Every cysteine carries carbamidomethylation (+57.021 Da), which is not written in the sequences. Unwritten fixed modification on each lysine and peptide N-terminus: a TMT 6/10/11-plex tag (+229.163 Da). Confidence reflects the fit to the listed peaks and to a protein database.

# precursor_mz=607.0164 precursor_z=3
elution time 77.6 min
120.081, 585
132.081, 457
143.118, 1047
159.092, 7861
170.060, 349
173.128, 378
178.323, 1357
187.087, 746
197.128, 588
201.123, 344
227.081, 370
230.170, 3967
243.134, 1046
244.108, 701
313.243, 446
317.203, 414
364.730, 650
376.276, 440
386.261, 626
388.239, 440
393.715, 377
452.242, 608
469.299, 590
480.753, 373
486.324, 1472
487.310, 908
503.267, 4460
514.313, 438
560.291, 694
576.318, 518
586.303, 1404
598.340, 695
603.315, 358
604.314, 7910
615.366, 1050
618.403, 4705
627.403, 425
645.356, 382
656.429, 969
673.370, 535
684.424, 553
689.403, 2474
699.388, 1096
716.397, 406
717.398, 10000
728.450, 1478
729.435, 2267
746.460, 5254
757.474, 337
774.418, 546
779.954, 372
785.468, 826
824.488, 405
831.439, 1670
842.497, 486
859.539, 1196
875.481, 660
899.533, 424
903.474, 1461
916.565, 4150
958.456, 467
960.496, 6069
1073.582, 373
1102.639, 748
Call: SADTLWGIQKEL (99%)
Chemical formula: C77[13C]8H137N17[15N]2O24 | Calculated monoisotopic mass: 1818.0293 Da | Error: -1.1 ppm | Cleavages seen: 10 of 11 | Organism: Homo sapiens | Peptide ends: one end was not made by the enzyme | Residues whose order the peaks leave open: E11-L12
Ions assigned:
159.092 → Imm-W
230.170 → tag ion
243.134 → y2-H2O
244.108 → int WG
317.203 → b1
364.730 → y4-H2O^2
388.239 → b2
469.299 → int KE-H2O
486.324 → int QK
487.310 → int KE
503.267 → b3
576.318 → a4
586.303 → b4-H2O
604.314 → b4
615.366 → int QKE
618.403 → y3
656.429 → int GIQK
689.403 → a5
699.388 → b5-H2O
716.397 → y10^2
717.398 → b5
728.450 → y4-H2O
729.435 → y4-NH3
746.460 → y4
779.954 → b10^2
859.539 → y5
875.481 → a6
899.533 → y6-NH3
903.474 → b6
916.565 → y6
960.496 → b7
1073.582 → b8
1102.639 → y7

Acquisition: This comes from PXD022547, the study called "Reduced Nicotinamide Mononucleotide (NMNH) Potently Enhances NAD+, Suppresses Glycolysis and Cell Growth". This one is from Homo sapiens. Sample details: material: cultured cells. Peptides were produced with trypsin as the protease. Precursors were fragmented using HCD; instrument: Orbitrap Fusion Lumos.